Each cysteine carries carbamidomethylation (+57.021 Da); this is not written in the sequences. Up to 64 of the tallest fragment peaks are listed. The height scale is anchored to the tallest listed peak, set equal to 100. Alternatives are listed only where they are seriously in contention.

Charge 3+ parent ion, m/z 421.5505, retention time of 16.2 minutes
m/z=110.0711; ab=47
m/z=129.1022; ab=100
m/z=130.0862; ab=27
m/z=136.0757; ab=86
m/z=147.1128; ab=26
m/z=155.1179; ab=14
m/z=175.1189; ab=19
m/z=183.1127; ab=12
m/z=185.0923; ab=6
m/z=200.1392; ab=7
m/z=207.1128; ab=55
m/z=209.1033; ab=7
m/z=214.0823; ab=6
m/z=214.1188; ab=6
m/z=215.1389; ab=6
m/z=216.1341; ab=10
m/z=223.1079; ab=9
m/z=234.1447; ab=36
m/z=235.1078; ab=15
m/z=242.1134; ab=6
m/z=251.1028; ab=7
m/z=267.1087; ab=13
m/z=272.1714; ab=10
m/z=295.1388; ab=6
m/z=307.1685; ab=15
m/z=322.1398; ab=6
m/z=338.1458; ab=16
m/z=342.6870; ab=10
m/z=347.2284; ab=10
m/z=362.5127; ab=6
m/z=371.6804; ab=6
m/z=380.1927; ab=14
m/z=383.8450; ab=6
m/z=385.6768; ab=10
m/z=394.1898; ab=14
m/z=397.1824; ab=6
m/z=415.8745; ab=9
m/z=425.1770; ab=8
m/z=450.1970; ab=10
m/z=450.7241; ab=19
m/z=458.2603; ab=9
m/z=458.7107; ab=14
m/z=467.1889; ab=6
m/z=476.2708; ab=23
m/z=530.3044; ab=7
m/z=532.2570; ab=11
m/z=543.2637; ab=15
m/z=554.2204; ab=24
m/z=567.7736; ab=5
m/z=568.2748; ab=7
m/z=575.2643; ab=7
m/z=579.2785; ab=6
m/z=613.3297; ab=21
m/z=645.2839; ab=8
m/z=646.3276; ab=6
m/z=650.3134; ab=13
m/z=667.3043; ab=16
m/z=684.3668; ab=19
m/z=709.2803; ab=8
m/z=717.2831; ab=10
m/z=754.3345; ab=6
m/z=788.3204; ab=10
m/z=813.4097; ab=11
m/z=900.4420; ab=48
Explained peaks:
147.1128  y1
234.1447  y2
347.2284  y3
476.2708  y4
613.3297  y5
307.1685  y5²⁺
684.3668  y6
342.6870  y6²⁺
813.4097  y7
900.4420  y8
450.7241  y8²⁺
532.2570  y9²⁺
567.7736  y10²⁺
200.1392  b2
579.2785  b5
650.3134  b6
394.1898  b7²⁺
458.7107  b8²⁺
129.1022  y1-H2O
130.0862  y1-NH3
216.1341  y2-H2O
458.2603  y4-H2O
183.1127  b2-NH3
385.6768  b7-NH3²⁺
450.1970  b8-NH3²⁺
415.8745  prec-NH3³⁺
207.1128  int. AY-CO
209.1033  int. AH
223.1079  int. YS-CO
235.1078  int. AY
251.1028  int. YS
267.1087  int. HE
322.1398  int. AYS
338.1458  int. EAH
380.1927  int. HEI
425.1770  int. SEAH
467.1889  int. EAHE
110.0711  Imm-H
136.0757  Imm-Y
568.2748  y10²⁺ iso1
Peptide candidates:
1. KAYSEAHEISK [99%]
Mods: none
Precursor error: -0.5 ppm
Intensity explained: 78%
Bond coverage: 10 of 10
Neutral mass: 1261.630 Da
Residues whose order the peaks leave open: none

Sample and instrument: Species: Homo sapiens. Recorded for this sample: clinical group: histologically normal; time: adult; material: frontal cortex; extract: basic reversed-phase peptide fractionation; method: basic reversed-phase fractionation, LTQ Orbitrap Elite; fraction: 04. Fragmentation type: HCD.